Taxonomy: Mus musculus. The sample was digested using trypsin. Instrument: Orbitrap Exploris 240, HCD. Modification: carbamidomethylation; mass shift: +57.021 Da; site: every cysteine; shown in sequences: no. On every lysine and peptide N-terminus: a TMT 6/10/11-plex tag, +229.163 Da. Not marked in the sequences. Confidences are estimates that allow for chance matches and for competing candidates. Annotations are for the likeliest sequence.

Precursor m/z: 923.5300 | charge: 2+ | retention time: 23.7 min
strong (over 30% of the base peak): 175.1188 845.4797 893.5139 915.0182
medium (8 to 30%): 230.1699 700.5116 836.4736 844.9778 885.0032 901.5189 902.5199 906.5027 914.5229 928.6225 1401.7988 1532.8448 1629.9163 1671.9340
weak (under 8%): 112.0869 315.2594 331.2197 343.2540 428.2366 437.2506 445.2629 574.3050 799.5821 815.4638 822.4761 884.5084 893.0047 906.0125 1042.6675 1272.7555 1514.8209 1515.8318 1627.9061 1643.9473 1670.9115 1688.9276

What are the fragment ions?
{"y1 +R": 175.1188, "y2 +R": 331.2197, "y3 +N": 445.2629, "y4 +E": 574.3050, "b1 +I": 343.2540, "b2 +K": 700.5116, "b3 +V": 799.5821, "b4 +E": 928.6225, "b5 +N": 1042.6675, "b7 +TE": 1272.7555, "b8 +E": 1401.7988, "b9 +N": 1515.8318, "b10 +R": 1671.9340, "b10++": 836.4736, "y3-NH3": 428.2366, "a1": 315.2594, "a10": 1643.9473, "prec-H2O++": 914.5229, "prec-NH3++": 915.0182, "imm. R-NH3": 112.0869, "whole tag": 230.1699}

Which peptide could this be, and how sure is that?
IKVENTEENRR
Conf.: almost certain, 99%

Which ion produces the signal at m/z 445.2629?
The peak at m/z 445.2629 belongs to y3, i.e. the last 3 residues (NRR), charge 1+.

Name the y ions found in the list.
y1, y2, y3 and y4.

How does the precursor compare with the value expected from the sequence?
Calculation gives m/z 923.5310, hence an error of -1.1 ppm.